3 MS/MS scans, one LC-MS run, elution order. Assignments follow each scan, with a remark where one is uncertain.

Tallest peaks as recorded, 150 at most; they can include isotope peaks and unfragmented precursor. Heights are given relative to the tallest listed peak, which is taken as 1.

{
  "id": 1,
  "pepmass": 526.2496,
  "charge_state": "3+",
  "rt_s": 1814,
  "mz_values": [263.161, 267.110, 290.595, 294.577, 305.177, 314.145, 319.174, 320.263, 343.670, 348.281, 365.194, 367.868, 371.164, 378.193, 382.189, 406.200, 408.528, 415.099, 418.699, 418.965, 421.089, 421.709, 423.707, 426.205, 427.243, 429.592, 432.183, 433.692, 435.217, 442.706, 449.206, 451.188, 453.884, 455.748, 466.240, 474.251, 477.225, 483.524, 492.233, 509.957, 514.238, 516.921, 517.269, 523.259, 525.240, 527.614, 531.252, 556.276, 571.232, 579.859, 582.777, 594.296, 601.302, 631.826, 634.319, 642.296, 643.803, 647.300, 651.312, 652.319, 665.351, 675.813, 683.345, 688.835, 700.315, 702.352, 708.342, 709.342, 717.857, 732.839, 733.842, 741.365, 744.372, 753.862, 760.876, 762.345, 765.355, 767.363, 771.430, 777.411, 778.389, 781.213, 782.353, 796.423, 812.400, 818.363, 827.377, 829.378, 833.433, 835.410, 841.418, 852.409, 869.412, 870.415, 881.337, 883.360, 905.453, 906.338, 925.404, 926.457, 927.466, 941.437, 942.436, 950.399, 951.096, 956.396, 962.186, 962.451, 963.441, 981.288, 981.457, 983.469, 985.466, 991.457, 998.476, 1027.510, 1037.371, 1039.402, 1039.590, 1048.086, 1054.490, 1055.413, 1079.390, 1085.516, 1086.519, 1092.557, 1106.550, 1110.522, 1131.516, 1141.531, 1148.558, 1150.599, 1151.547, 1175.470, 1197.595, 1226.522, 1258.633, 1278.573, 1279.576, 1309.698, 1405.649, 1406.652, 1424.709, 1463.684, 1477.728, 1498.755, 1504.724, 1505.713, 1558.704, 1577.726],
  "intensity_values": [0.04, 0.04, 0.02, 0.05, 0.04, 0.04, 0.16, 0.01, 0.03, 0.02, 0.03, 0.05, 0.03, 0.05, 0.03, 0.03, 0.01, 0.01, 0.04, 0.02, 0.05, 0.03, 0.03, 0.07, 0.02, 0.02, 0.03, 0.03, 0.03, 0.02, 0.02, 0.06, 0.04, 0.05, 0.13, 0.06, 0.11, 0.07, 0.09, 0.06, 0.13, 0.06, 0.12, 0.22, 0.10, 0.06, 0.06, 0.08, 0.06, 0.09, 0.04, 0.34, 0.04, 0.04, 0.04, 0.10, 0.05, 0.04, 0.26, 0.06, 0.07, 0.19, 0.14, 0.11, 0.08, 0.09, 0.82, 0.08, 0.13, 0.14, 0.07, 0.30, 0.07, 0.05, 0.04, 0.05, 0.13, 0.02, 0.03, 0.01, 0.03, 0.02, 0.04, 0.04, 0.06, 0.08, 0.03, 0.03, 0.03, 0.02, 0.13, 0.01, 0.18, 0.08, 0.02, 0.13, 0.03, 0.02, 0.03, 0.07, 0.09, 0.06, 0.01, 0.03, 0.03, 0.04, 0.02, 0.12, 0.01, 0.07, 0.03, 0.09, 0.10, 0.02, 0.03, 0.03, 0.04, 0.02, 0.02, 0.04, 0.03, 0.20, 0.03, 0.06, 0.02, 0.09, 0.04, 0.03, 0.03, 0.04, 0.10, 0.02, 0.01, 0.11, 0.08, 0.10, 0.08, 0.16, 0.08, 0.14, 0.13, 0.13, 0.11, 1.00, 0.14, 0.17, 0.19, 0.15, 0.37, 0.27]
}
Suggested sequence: no confident match
Observed mass: 1575.727 Da

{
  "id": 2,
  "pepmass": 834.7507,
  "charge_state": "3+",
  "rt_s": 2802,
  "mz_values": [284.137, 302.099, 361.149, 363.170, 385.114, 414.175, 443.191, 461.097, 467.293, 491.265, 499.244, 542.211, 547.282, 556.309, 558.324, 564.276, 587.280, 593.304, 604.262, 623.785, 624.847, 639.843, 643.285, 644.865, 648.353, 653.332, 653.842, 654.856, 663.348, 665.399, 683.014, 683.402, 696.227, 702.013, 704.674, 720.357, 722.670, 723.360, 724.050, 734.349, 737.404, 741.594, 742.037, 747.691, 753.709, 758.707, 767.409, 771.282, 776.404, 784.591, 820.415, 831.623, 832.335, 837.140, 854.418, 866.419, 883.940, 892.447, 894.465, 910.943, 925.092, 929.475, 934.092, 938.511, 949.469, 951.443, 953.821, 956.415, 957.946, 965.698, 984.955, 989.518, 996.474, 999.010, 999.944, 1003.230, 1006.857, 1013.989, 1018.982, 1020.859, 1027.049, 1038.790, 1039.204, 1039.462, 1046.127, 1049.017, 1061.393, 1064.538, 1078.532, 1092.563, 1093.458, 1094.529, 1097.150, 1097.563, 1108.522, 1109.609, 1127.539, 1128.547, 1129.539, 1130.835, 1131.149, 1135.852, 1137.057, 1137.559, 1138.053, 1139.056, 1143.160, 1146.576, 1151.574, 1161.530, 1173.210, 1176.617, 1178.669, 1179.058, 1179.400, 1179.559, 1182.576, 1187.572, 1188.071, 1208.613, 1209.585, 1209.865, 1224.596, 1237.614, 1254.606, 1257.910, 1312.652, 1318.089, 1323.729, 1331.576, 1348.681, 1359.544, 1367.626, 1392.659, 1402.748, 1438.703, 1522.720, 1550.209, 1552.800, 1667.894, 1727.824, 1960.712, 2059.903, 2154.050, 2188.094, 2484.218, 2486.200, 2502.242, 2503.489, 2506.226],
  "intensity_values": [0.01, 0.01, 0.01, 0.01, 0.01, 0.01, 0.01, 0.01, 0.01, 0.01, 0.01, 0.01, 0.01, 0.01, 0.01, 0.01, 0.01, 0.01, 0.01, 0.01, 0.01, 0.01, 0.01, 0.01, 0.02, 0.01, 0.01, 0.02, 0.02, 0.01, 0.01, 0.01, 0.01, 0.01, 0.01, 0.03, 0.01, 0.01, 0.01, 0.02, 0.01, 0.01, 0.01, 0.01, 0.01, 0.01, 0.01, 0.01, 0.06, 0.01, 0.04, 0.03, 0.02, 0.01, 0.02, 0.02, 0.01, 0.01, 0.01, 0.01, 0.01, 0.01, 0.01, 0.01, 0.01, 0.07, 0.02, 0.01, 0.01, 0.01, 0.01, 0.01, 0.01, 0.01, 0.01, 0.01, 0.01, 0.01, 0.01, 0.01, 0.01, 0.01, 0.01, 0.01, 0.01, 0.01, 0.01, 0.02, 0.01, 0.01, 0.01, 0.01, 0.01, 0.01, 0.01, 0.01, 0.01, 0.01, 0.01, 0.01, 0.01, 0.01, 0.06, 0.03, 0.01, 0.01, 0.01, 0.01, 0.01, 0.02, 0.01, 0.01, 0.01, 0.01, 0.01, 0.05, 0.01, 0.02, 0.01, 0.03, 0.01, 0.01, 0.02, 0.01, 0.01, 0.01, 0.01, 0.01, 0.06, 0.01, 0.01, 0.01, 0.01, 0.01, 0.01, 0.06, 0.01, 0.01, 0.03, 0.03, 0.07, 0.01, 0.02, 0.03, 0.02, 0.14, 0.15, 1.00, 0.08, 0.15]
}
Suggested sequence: KTPVKEPNSENVDISSGGGVTGW(ox)K
Reliability: speculative, 35%
Runners-up: something else, fair, 65%
Observed mass: 2501.230 Da
Fragment ions:
m/z 491.27: b9++
m/z 547.28: b10-NH3++
m/z 653.33: b12-H2O++
m/z 653.84: b12-NH3++
m/z 663.35: y6
m/z 665.40: b6-H2O
m/z 683.40: b6
m/z 720.36: y7
m/z 767.41: b14-H2O++
m/z 776.40: b14++
m/z 854.42: b16-H2O++
m/z 951.44: y10
m/z 1049.02: b21++
m/z 1064.54: y11
m/z 1092.56: b10-H2O
m/z 1128.55: y22-NH3++
m/z 1137.06: y22++
m/z 1137.56: y22++ iso1
m/z 1138.05: y22++ iso2
m/z 1161.53: y12-H2O
m/z 1179.06: y23-NH3++
m/z 1179.56: y12
m/z 1187.57: y23++
m/z 1188.07: y23++ iso1
m/z 1224.60: b11
m/z 1392.66: y14
m/z 1438.70: b13
m/z 2154.05: b22
m/z 2502.24: prec

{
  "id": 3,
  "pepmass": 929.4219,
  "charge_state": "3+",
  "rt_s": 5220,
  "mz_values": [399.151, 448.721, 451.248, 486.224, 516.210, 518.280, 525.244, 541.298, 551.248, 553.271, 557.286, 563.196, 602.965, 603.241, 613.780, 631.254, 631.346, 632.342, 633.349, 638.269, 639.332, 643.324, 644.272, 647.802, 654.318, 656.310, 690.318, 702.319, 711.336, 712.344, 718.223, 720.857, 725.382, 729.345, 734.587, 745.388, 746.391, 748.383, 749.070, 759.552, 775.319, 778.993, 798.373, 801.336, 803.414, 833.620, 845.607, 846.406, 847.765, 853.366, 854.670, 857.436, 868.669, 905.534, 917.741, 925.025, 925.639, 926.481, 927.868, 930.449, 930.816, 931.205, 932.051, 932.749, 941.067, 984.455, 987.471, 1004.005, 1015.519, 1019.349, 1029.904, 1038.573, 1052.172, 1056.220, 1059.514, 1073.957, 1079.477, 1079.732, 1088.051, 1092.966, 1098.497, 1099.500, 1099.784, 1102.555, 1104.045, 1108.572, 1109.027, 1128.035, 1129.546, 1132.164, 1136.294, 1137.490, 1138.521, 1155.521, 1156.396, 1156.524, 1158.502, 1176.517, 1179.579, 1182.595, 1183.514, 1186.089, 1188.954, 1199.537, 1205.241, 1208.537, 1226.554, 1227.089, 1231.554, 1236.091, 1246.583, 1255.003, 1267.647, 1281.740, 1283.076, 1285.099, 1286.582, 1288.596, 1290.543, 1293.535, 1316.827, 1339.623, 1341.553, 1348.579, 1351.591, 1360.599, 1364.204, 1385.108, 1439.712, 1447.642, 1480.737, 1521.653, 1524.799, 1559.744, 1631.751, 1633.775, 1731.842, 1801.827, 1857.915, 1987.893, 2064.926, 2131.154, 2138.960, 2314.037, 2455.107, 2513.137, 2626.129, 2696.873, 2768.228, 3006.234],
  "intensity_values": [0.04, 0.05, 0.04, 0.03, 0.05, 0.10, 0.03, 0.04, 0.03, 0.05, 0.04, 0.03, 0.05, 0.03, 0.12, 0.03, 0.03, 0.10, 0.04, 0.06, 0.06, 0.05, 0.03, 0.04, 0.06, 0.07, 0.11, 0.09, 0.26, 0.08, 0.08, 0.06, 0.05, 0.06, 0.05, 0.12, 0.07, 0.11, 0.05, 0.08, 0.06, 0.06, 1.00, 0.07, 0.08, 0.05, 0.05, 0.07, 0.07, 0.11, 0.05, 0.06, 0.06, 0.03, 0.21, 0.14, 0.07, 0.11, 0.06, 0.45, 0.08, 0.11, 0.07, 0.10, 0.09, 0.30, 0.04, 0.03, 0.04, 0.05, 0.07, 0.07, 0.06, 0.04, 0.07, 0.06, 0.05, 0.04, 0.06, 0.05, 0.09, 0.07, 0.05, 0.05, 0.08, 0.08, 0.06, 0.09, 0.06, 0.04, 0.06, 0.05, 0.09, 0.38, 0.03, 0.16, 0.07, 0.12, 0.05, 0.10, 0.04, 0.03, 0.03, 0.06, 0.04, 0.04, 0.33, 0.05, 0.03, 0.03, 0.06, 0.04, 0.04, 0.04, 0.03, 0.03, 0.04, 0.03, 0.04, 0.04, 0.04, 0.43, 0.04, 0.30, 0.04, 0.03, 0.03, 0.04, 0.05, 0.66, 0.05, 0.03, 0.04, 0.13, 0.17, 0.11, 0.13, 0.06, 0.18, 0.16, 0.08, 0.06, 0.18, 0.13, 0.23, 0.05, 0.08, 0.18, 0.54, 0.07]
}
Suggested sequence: VLSAM(ox)INSNDDN(deam)GVLAGNWSGTYTGGR
Reliability: good, 95%
PTMs: oxidation on M5 and deamidation on N12
Theoretical neutral mass: 2785.2613 Da
Protein match: Protein-glutamine gamma-glutamyltransferase E (TGM3, Q08188)
Protein positions: 219-245
Observed mass: 2785.244 Da
Fragment ions:
m/z 553.27: y5
m/z 613.78: y12++
m/z 631.35: b6
m/z 654.32: y6
m/z 711.34: y7
m/z 712.34: y7 iso1
m/z 745.39: b7
m/z 746.39: b7 iso1
m/z 798.37: y8
m/z 984.46: y9
m/z 1098.50: y10
m/z 1099.50: y10 iso1
m/z 1137.49: y11-H2O
m/z 1155.52: y11
m/z 1156.52: y11 iso1
m/z 1158.50: b11-H2O
m/z 1176.52: b11
m/z 1199.54: y23-H2O++
m/z 1208.54: y23++
m/z 1226.55: y12
m/z 1339.62: y13
m/z 1348.58: b13
m/z 1447.64: b14
m/z 1631.75: b16

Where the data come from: Organism: Homo sapiens. Biopsies lysed in HEN buffer with NBF-Cl; persulfidated proteins enriched (dimedone-based switch) or total proteome after methanol/chloroform precipitation; trypsin digestion, HLB desalting; nanoLC C18 gradient, timsTOF Pro 2 PASEF DDA; PEAKS Online. Experimental condition: material: esophageal biopsy. Enzyme: trypsin. Measurements were performed with timsTOF Pro 2 as the instrument.